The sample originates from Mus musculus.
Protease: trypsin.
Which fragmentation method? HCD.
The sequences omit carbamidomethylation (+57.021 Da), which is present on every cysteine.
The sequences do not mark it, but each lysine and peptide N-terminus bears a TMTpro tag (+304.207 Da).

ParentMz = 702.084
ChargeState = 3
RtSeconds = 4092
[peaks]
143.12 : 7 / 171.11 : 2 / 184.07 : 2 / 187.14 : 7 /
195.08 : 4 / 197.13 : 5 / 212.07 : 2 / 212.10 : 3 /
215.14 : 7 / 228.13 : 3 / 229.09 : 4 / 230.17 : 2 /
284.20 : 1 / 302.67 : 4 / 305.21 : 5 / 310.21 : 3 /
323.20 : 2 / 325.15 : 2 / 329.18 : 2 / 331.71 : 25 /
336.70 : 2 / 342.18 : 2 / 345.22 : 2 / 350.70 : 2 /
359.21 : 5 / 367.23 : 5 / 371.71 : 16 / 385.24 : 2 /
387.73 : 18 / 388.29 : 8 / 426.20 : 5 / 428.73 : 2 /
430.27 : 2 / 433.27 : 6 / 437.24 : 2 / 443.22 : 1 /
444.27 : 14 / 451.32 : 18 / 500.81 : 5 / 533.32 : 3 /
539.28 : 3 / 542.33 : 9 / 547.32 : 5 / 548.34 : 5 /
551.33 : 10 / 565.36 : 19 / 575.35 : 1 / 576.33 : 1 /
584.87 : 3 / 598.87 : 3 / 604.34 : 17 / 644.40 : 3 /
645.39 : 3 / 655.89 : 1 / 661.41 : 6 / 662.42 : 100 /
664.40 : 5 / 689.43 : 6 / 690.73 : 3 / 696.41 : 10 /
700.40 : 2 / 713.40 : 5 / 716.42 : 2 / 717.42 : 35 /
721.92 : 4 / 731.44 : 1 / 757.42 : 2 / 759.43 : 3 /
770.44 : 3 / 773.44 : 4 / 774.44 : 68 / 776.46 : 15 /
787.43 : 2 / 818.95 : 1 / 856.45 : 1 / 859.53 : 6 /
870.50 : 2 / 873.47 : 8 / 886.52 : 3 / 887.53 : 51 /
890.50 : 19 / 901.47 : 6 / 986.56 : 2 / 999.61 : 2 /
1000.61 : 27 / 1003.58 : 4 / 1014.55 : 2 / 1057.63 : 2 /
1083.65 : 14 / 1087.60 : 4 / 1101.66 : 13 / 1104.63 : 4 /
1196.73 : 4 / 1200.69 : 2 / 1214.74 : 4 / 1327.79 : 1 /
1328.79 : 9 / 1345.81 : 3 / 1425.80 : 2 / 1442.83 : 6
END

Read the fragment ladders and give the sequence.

A precursor at m/z 702.084 with charge 3+ means a neutral mass of 2103.230 Da.

Start at 19.018 (water plus a proton) and follow the y series from the C-terminus:
y1 451.32: +432.30 = K(+304.21)
y2 565.36: +114.04 = N
y3 662.42: +97.06 = P
y4 776.46: +114.04 = N
y5 890.50: +114.04 = N
y6 1003.58: +113.08 = L/I
y7 1104.63: +101.05 = T
Step from the final y ion to the whole peptide (MH+): 999.61 = a gap, not read here

Take a proton (1.007) as the start and read the b series from the N-terminus:
b1 433.27: +432.26 = Q with the terminal +304.21
b2 547.32: +114.05 = N
b3 604.34: +57.02 = G
b4 717.42: +113.08 = L/I
b5 774.44: +57.02 = G
b6 887.53: +113.09 = L/I
b7 1000.61: +113.08 = L/I
b8 1101.66: +101.05 = T
b9 1214.74: +113.08 = L/I
b10 1328.79: +114.05 = N
b11 1442.83: +114.04 = N
Last b -> MH+ - H2O (whole peptide): 643.40 = a gap, not read here

The matching peptide is QNGIGILTLNNPNK; 2103.230 Da is its calculated mass. The ladders do not distinguish L from I.

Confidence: confident, 99%
Fragment assignments:
143.12 → internal GI-CO
171.11 → internal GI
187.14 → internal LT-CO
197.13 → internal LT-H2O
212.10 → internal NP
215.14 → internal LT
228.13 → internal LN
229.09 → internal NN
284.20 → internal IGI
305.21 → cleaved tag
323.20 → y3-NH3++
329.18 → internal TLN
331.71 → y3++
342.18 → internal LNN
385.24 → internal GILT
433.27 → b1+
437.24 → y5-NH3++
443.22 → internal TLNN
451.32 → y1+
547.32 → b2+
548.34 → y2-NH3+
565.36 → y2+
604.34 → b3+
644.40 → y3-H2O+
645.39 → y3-NH3+
662.42 → y3+
689.43 → a4+
696.41 → precursor-NH3+++
700.40 → b4-NH3+
717.42 → b4+
757.42 → b5-NH3+
759.43 → y4-NH3+
774.44 → b5+
776.46 → y4+
859.53 → a6+
870.50 → b6-NH3+
873.47 → y5-NH3+
887.53 → b6+
890.50 → y5+
986.56 → y6-NH3+
1000.61 → b7+
1003.58 → y6+
1083.65 → b8-H2O+
1087.60 → y7-NH3+
1101.66 → b8+
1104.63 → y7+
1196.73 → b9-H2O+
1200.69 → y8-NH3+
1214.74 → b9+
1328.79 → b10+
1425.80 → b11-NH3+
1442.83 → b11+